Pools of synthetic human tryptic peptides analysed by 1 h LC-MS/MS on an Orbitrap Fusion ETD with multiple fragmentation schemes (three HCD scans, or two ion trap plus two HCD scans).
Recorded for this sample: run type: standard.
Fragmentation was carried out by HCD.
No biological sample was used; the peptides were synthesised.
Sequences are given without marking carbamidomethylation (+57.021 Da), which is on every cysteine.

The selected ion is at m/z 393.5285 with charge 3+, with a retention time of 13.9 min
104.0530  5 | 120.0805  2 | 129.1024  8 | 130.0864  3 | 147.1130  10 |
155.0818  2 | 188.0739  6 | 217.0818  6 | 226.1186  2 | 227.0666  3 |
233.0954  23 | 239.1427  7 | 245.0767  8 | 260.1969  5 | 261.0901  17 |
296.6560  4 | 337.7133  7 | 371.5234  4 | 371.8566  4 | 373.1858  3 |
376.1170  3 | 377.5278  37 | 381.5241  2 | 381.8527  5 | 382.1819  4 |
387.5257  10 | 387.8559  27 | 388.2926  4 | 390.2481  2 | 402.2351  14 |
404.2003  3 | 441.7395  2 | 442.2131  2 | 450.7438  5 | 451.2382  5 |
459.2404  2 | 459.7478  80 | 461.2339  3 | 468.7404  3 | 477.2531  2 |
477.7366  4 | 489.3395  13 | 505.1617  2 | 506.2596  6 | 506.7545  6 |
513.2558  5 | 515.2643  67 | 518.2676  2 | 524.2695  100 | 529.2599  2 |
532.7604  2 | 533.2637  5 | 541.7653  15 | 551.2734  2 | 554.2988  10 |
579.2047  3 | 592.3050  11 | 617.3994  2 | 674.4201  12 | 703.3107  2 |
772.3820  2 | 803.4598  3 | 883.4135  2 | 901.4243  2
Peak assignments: y1 +K at 147.11, y2 +I at 260.20, y3 +K at 388.29, y4 +T at 489.34, y5 +Q at 617.40, y6 +G at 674.42, y6^2 at 337.71, y7 +E at 803.46, y7^2 at 402.24, y8^2 +D at 459.75, y9^2 +E at 524.27, b2 +ME at 261.09, b3 +D at 376.12, b4 +E at 505.16, y1-H2O at 129.10, y1-NH3 at 130.09, y8-H2O^2 at 450.74, y8-NH3^2 at 451.24, y9-H2O^2 at 515.26, a2 at 233.10, p-H2O^3 at 387.53, p-NH3^3 at 387.86, int(ED-CO) at 217.08, int(ED-H2O) at 227.07, int(ED) at 245.08, imm(M) at 104.05
Putative peptide: MEDEGQTKIK
Confidence: 0.99
Modified residues: none | Calculated mass: 1177.5649 Da | Error: -1.0 ppm